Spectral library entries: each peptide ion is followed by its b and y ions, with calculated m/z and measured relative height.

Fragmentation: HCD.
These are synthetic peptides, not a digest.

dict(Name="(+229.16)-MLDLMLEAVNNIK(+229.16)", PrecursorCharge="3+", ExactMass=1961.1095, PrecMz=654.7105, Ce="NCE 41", moz=np.array([361.211, 376.276, 474.295, 489.360, 589.322, 603.403, 702.406, 717.446, 816.514, 833.446, 887.551, 946.530, 1016.594, 1075.573, 1146.610]), h=np.array([11, 72, 7, 27, 68, 17, 83, 33, 8, 100, 3, 22, 3, 17, 5]), label=["b1", "y1", "b2", "y2", "b3", "y3", "b4", "y4", "y5", "b5", "y6", "b6", "y7", "b7", "b8"])

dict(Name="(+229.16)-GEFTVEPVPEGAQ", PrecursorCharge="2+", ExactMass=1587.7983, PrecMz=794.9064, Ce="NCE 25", moz=np.array([147.076, 218.114, 275.135, 501.230, 697.352, 763.419, 892.461, 989.514, 1088.583, 1314.678, 1442.736]), h=np.array([19, 4, 4, 100, 9, 13, 31, 5, 85, 4, 5]), label=["y1", "y2", "y3", "y5", "y7", "b5", "b6", "b7", "b8", "b10", "b12"])

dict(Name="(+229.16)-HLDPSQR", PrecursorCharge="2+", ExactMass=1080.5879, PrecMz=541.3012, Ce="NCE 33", moz=np.array([175.119, 367.229, 480.313, 487.262, 595.340, 602.289, 715.373, 907.484]), h=np.array([7, 6, 4, 100, 86, 2, 3, 2]), label=["y1", "b1", "b2", "y4", "b3", "y5", "y6", "b6"])

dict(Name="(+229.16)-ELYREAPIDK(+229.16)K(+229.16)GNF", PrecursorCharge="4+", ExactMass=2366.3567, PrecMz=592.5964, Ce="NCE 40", moz=np.array([166.086, 280.129, 359.213, 396.234, 459.615, 460.756, 472.297, 496.274, 526.337, 544.801, 558.659, 578.342, 583.850, 601.343, 635.360, 640.392, 658.856, 670.391, 688.919, 694.409, 724.437, 788.959, 991.541, 1201.678, 1316.705]), h=np.array([7, 4, 50, 50, 12, 35, 76, 21, 95, 10, 4, 8, 31, 10, 37, 18, 100, 15, 92, 11, 28, 16, 9, 4, 9]), label=["y1", "y2", "b1", "b4²⁺", "y8³⁺", "b5²⁺", "b2", "b6²⁺", "y5²⁺", "b7²⁺", "b10³⁺", "y11³⁺", "y6²⁺", "b8²⁺", "b3", "y7²⁺", "b9²⁺", "y13³⁺", "y8²⁺", "y4", "y9²⁺", "y10²⁺", "b6", "b8", "b9"])

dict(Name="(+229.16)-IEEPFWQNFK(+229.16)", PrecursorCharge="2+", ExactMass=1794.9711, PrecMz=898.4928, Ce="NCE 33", moz=np.array([343.254, 376.276, 472.297, 523.344, 598.327, 601.339, 637.387, 698.392, 765.446, 845.461, 951.525, 1031.540, 1098.593, 1159.599, 1195.646, 1273.641, 1324.689, 1420.710, 1453.731]), h=np.array([63, 50, 69, 30, 7, 100, 35, 7, 27, 20, 15, 10, 4, 8, 38, 5, 8, 2, 7]), label=["b1", "y1", "b2", "y2", "y7²⁺", "b3", "y3", "b4", "y4", "b5", "y5", "b6", "y6", "b7", "y7", "b8", "y8", "b9", "y9"])

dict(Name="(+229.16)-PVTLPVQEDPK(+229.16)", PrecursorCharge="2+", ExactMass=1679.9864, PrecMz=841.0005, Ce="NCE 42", moz=np.array([327.223, 376.276, 426.291, 473.328, 527.339, 588.355, 640.423, 737.476, 836.544, 845.457, 1041.578]), h=np.array([3, 19, 29, 100, 44, 2, 15, 1, 2, 1, 2]), label=["b1", "y1", "b2", "y2", "b3", "y3", "b4", "b5", "b6", "y5", "y7"])

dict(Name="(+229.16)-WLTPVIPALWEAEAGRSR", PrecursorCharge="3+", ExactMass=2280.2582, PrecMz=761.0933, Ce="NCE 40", moz=np.array([175.119, 262.151, 273.659, 338.180, 373.699, 416.250, 418.252, 438.220, 475.274, 529.334, 531.260, 546.311, 587.802, 623.320, 630.381, 671.847, 675.353, 727.434, 728.389, 746.390, 826.502, 875.433, 876.973, 933.515, 939.586, 1061.512, 1107.676, 1174.596, 1220.760, 1245.633, 1342.686, 1455.770, 1651.891]), h=np.array([17, 7, 13, 2, 9, 44, 3, 2, 4, 41, 9, 12, 5, 3, 100, 34, 5, 3, 8, 19, 88, 13, 5, 4, 44, 15, 9, 5, 3, 5, 31, 2, 3]), label=["y1", "y2", "y5²⁺", "y6²⁺", "y7²⁺", "b1", "y3", "y8²⁺", "y4", "b2", "y9²⁺", "y5", "y10²⁺", "y11²⁺", "b3", "y12²⁺", "y6", "b4", "y13²⁺", "y7", "b5", "y8", "y16²⁺", "y17²⁺", "b6", "y9", "b8", "y10", "b9", "y11", "y12", "y13", "y15"])

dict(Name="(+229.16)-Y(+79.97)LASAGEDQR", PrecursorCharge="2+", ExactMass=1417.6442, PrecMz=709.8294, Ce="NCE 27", moz=np.array([175.119, 303.178, 418.204, 473.200, 586.284, 604.269, 657.321, 675.306, 744.353, 762.338, 815.390, 833.375, 872.412, 946.459, 1001.454, 1116.481, 1244.540]), h=np.array([7, 100, 5, 4, 3, 4, 4, 3, 3, 2, 4, 2, 1, 2, 4, 36, 2]), label=["y1", "y2", "y3", "b1", "b2", "y5", "b3", "y6", "b4", "y7", "b5", "y8", "b6", "y9", "b7", "b8", "b9"])